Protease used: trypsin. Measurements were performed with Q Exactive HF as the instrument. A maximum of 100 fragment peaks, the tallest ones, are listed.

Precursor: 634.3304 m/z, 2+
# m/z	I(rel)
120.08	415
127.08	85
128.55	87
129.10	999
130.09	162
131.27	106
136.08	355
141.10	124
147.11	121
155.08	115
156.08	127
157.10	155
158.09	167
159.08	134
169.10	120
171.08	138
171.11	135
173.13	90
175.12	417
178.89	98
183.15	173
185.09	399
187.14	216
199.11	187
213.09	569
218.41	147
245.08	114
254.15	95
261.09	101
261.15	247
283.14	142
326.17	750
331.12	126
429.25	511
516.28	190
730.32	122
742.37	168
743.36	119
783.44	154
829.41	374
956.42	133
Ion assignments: 147.11: y1 +K; 261.15: y2 +N; 429.25: y4 +PA; 516.28: y5 +S; 742.37: y7 +PE; 829.41: y8 +S; 213.09: b2 +DP; 326.17: b3 +L; 129.10: y1-H2O; 130.09: y1-NH3; 185.09: a2; 283.14: internal PAN
ID: DPLISPESPANK, 0.99
Formula: C55H90N14O20
Theoretical neutral mass: 1266.6456 Da
Precursor mass error: +0.5 ppm
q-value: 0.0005
Neutral mass: 1266.646 Da
Cleavage: one end was not made by the enzyme